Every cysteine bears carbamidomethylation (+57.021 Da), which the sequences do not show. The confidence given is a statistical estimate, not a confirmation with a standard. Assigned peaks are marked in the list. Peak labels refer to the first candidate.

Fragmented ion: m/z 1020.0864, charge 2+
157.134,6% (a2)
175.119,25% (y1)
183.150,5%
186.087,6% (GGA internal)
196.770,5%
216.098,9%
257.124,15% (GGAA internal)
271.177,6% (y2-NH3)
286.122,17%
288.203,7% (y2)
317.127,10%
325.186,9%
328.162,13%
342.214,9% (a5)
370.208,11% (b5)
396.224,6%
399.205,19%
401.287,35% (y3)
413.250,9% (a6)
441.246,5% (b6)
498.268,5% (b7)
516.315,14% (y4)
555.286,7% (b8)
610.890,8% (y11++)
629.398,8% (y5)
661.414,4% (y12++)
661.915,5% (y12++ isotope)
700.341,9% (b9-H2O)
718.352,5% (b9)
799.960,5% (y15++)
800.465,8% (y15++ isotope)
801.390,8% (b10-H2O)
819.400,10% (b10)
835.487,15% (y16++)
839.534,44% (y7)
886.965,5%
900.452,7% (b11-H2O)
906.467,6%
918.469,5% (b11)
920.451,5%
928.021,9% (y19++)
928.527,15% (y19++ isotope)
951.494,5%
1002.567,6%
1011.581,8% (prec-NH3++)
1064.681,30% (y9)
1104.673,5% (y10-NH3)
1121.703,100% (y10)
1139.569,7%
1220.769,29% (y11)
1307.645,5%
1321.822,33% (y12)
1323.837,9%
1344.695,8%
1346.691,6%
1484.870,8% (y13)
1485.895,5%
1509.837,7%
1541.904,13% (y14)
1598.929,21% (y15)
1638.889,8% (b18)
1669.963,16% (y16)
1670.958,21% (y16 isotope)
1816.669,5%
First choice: ALGGAAGGYTVGPKPLIDLLR
Posterior probability: 0.99
Elemental formula: C93H155N25O26
Mass error: +0.4 ppm
Intensity explained: 78%
Bonds covered: 15 of 20
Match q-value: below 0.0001
Protein: 2-amino-3-ketobutyrate coenzyme A ligase, mitochondrial (gcat, A0A8P4GJ67)
Protein's organism: Dicentrarchus labrax
Order taken from the database: A1-L2, G3-A5, P13-K14, P15-L16

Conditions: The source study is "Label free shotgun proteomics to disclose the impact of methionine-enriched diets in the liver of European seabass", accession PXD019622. Species of origin: Dicentrarchus labrax. The sample: material: liver; time: 85 days of feeding. Digestion protease: trypsin. Acquisition was done on Q Exactive.